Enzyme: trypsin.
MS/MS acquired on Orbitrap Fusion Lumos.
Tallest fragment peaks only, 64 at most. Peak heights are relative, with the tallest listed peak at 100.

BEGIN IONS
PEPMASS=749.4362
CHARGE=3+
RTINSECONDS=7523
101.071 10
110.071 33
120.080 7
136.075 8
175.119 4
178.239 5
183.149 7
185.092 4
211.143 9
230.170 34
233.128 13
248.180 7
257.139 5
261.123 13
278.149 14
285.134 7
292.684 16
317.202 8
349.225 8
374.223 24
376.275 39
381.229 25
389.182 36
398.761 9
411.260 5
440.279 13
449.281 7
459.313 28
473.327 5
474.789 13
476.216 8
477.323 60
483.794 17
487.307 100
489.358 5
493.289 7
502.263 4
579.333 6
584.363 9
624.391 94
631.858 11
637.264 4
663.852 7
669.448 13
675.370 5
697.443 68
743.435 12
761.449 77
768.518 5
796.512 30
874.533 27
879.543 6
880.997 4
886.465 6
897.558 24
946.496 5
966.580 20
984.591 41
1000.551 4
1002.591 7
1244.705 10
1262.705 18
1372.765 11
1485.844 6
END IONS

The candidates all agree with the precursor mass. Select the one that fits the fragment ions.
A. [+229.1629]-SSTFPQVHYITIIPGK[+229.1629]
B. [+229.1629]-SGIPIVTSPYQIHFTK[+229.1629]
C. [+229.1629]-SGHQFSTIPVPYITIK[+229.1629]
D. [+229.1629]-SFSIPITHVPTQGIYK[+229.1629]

Candidate B. Matched b and y fragment ions: 2 for A, 21 for B, 4 for C and 7 for D.

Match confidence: 0.99
Peak annotations: Imm-Q 101.071, Imm-H 110.071, Imm-F 120.080, Imm-Y 136.075, int(IP-CO) 183.149, int(SP) 185.092, int(IP) 211.143, whole tag 230.170, int(PY-CO) 233.128, int(HF-CO) 257.139, int(PY) 261.123, int(HF) 285.134, b1 317.202, b2 374.223, y1 376.275, y4++ 381.229, int(PYQ) 389.182, int(PIVT) 411.260, a3 459.313, int(SPYQ) 476.216, y2 477.323, b3 487.307, y6-NH3++ 493.289, int(PYQI) 502.263, b4 584.363, y3 624.391, y8++ 631.858, a5 669.448, y9++ 675.370, b5 697.443, precursor-H2O+++ 743.435, y4 761.449, a6 768.518, b6 796.512, y5 874.533, b7-H2O 879.543, b7 897.558, b8-H2O 966.580, b8 984.591, y6 1002.591, b10 1244.705, y8 1262.705, b11 1372.765, b12 1485.844